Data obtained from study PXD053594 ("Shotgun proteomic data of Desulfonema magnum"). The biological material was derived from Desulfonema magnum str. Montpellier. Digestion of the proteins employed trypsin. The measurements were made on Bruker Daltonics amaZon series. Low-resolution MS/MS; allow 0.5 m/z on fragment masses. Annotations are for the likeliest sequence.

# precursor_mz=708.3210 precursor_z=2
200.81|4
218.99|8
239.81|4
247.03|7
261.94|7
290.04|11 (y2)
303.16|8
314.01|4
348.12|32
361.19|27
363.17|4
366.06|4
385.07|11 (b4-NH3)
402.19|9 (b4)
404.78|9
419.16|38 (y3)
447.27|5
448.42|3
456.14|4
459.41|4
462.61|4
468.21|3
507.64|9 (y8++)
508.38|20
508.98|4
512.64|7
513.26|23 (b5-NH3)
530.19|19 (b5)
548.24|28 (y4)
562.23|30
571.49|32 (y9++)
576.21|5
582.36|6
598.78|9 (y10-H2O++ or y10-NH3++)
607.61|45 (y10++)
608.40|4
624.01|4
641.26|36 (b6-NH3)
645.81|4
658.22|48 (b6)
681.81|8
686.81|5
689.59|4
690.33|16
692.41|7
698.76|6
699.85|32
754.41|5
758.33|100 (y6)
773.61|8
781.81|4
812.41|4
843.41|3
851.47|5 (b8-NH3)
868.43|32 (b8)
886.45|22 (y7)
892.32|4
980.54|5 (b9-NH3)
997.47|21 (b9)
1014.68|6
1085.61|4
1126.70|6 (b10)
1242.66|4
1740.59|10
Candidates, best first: {"AMAQQQPLEEDR": "99%"}
Modified residues: none | Calculated mass: 1414.6511 Da | Precursor error: -16.7 ppm | Cleavages seen: 8 of 11 | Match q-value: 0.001 | Protein match: Trigger factor (tig, A0A975BN53) | Residues: 147-158 | Residues whose order the peaks leave open: A1-M2, P7-L8, D11-R12